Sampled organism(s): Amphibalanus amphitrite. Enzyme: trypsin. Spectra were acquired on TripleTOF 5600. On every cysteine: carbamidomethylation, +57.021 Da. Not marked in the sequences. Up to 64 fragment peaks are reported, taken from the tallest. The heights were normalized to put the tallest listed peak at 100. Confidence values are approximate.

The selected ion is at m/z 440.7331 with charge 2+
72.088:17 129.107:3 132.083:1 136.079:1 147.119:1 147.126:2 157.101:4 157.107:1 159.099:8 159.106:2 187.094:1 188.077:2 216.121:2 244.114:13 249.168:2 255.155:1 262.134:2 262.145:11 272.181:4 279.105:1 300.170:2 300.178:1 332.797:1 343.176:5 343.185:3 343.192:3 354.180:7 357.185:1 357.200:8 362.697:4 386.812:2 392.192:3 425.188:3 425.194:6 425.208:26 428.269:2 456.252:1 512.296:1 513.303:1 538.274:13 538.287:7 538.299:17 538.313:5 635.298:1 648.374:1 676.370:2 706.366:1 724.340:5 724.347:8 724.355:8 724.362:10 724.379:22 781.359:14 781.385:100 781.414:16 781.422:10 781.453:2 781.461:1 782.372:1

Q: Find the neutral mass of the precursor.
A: 879.452 Da, from (m/z − 1.00728) × 2.

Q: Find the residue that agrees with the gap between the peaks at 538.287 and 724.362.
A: The spacing comes out at 186.075. That corresponds to tryptophan (W), residue mass 186.079.

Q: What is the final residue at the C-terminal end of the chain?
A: K, lysine.

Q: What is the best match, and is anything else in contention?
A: VGWLYDK 0.98

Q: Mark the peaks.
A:
m/z 129.11: a2
m/z 157.10: b2
m/z 262.15: y2
m/z 272.18: internal-WL-CO
m/z 300.17: internal-WL
m/z 343.18: b3
m/z 354.18: y5-NH3++
m/z 362.70: y5++
m/z 425.21: y3
m/z 428.27: a4
m/z 456.25: b4
m/z 538.29: y4
m/z 706.37: y5-H2O
m/z 724.36: y5
m/z 781.39: y6

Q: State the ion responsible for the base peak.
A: m/z 781.385 corresponds to y6, i.e. the last 6 residues (GWLYDK), charge 1+.

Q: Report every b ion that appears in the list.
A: b2, b3 and b4.

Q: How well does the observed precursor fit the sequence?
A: Using the theoretical m/z of 440.7318, one obtains an error of +2.9 ppm.

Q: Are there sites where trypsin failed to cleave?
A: No.